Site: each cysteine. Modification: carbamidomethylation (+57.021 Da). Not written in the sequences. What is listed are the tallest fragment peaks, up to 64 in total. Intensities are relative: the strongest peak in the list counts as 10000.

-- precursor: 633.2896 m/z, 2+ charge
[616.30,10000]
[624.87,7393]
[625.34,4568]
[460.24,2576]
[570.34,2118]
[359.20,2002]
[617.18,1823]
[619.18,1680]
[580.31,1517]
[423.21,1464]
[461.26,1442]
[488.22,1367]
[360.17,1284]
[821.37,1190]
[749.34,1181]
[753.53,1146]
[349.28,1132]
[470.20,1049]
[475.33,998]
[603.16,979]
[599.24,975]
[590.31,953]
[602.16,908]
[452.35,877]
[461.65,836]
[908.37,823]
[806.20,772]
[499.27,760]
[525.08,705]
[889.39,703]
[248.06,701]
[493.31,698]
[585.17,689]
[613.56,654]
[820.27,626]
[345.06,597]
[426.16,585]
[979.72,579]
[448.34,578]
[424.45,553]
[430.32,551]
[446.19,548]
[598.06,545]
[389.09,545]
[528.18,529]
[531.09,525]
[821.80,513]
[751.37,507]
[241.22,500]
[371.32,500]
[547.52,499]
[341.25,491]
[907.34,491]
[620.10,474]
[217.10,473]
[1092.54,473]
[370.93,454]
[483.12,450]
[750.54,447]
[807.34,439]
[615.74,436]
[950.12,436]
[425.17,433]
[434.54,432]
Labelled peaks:
359.20 → y3+
460.24 → y4+
531.09 → y5+
749.34 → y7+
820.27 → y8+
461.65 → y9++
217.10 → b2+
345.06 → b4+
446.19 → b5+
806.20 → b9+
907.34 → b10+
341.25 → y3-H2O+
452.35 → y9-H2O++
499.27 → b6-H2O+
889.39 → b10-H2O+
750.54 → y7+ isotope
807.34 → b9+ isotope
Suggested sequence: SEAGTAMSATPSR
Probability correct: 99%
Next best: none close
Elemental formula: C49H84N16O21S | Bonds covered: 7 of 12 | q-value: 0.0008 | Observed mass: 1264.565 Da

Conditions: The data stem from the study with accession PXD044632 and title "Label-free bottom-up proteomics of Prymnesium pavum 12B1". The sample analysed here came from Prymnesium parvum. Recorded for this sample: strain: 12B1; material: lyophilized cell pellet; extract: tryptic peptides (urea/SDS lysate). The peptides result from digestion with trypsin. Spectra were acquired by CID fragmentation; the instrument was Orbitrap Fusion. Fragment tolerance: 0.5 m/z.